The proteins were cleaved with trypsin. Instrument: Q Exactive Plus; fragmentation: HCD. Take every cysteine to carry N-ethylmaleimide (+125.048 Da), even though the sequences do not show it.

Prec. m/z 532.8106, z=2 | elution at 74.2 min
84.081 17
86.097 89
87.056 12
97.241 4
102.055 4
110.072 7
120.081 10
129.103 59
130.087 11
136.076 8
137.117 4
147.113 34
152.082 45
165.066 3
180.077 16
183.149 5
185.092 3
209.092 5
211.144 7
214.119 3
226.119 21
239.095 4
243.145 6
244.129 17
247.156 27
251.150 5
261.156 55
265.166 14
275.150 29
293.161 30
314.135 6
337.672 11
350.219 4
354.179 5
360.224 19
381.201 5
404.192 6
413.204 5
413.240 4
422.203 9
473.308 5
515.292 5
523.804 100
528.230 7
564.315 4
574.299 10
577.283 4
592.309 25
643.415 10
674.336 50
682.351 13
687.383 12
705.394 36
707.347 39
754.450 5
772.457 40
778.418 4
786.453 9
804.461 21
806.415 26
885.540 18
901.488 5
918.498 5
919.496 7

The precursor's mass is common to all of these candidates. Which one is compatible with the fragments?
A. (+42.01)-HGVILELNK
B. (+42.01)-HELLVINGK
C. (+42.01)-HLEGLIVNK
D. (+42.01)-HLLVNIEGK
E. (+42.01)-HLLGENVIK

Choice C ((+42.01)-HLEGLIVNK). Matches among the b and y ions: 6 for A, 6 for B, 14 for C, 6 for D and 8 for E.

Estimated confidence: high
Fragment annotation: 147.113 = y1 +K, 261.156 = y2 +N, 360.224 = y3 +V, 473.308 = y4 +I, 643.415 = y6 +GL, 772.457 = y7 +E, 885.540 = y8 +L, 180.077 = b1 +(+42.01)-H, 293.161 = b2 +L, 422.203 = b3 +E, 592.309 = b5 +GL, 705.394 = b6 +I, 804.461 = b7 +V, 918.498 = b8 +N, 129.103 = y1-H2O, 130.087 = y1-NH3, 243.145 = y2-H2O, 244.129 = y2-NH3, 754.450 = y7-H2O, 275.150 = b2-H2O, 404.192 = b3-H2O, 574.299 = b5-H2O, 687.383 = b6-H2O, 786.453 = b7-H2O, 152.082 = a1, 265.166 = a2, 564.315 = a5, 523.804 = prec-H2O^2, 214.119 = int VN, 413.240 = int LEGL, 84.081 = imm. K-NH3, 86.097 = imm. L/I, 87.056 = imm. N, 102.055 = imm. E, 110.072 = imm. H